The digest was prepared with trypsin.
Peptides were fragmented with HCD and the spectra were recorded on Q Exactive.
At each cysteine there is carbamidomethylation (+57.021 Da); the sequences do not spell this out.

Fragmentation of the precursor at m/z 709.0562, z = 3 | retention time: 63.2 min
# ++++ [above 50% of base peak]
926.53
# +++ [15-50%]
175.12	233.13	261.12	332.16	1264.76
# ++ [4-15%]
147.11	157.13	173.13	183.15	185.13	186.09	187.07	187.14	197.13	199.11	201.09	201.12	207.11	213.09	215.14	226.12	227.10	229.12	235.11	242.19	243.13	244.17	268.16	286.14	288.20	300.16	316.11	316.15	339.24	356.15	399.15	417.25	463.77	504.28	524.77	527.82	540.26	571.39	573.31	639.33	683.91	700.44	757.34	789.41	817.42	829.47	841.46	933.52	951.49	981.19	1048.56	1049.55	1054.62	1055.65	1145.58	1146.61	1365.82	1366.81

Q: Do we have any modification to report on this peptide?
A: None.

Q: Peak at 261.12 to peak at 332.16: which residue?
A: That is a gap of 71.04, so it matches alanine (A) (residue mass 71.04).

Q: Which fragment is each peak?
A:
- 157.13: internal AI-CO
- 175.12: y1
- 185.13: internal AI
- 187.07: internal DA
- 199.11: internal TP
- 201.09: internal AE
- 201.12: internal ID-CO
- 207.11: internal YA-CO
- 215.14: internal EL-CO
- 227.10: internal PE
- 229.12: internal ID
- 233.13: a2
- 235.11: internal YA
- 242.19: internal LK
- 243.13: internal EL
- 261.12: b2
- 288.20: y2
- 300.16: internal AID
- 316.11: internal DAE
- 332.16: b3
- 339.24: internal PLK
- 356.15: internal PEE
- 463.77: y8(2+)
- 527.82: y9(2+)
- 540.26: internal PEELA
- 571.39: y5
- 700.44: y6
- 829.47: y7
- 926.53: y8
- 1054.62: y9
- 1264.76: y11
- 1365.82: y12
- 1366.81: y12 13C

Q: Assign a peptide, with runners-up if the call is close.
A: PYAIDAETPLKPEELAVLR
P(correct): 0.99

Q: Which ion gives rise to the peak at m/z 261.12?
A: m/z 261.12 is assigned as b2, that is, the first 2 residues (PY), charge 1+.

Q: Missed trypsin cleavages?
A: Zero missed sites.

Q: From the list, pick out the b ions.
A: b2 and b3.

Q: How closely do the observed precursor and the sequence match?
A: Theoretical m/z = 709.0562, thus error = 0.0 ppm.